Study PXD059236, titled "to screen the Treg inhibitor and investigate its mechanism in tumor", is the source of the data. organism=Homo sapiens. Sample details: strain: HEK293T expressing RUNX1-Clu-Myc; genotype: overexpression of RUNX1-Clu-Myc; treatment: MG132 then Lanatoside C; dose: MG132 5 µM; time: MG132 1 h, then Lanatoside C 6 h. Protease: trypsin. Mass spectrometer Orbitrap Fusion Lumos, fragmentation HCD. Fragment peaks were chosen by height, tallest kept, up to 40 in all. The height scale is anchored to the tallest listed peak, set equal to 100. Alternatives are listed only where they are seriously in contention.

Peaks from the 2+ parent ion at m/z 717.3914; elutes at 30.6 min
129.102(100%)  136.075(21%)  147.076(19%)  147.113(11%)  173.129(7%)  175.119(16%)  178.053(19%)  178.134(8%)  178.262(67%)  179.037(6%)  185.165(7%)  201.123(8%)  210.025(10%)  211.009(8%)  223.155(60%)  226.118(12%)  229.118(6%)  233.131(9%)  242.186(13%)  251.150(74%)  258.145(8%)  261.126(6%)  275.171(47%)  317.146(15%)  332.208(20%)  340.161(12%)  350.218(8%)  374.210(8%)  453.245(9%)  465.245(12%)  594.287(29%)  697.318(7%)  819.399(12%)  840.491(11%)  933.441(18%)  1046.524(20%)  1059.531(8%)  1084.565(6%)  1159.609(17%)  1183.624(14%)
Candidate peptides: {"HLVDEPQNLIKQ": "99%"}
Molecular formula: C63H104N18O20
Matched intensity: 55%
Bond coverage: 9 of 11
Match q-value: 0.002
Species: Bos taurus
Precursor neutral mass: 1432.768 Da
Stretches of unproven order: H1-L2, P6-Q7
Ions assigned:
| m/z | ion |
|---|---|
| 147.08 | y1 |
| 223.16 | a2 |
| 226.12 | PQ internal |
| 242.19 | IK internal |
| 251.15 | b2 |
| 258.15 | y2-17 |
| 275.17 | y2 |
| 332.21 | b3-18 |
| 340.16 | PQN internal |
| 350.22 | b3 |
| 453.25 | PQNL internal |
| 465.25 | b4 |
| 594.29 | b5 |
| 819.40 | b7 |
| 840.49 | y7 |
| 933.44 | b8 |
| 1046.52 | b9 |
| 1084.57 | y9 |
| 1159.61 | b10 |
| 1183.62 | y10 |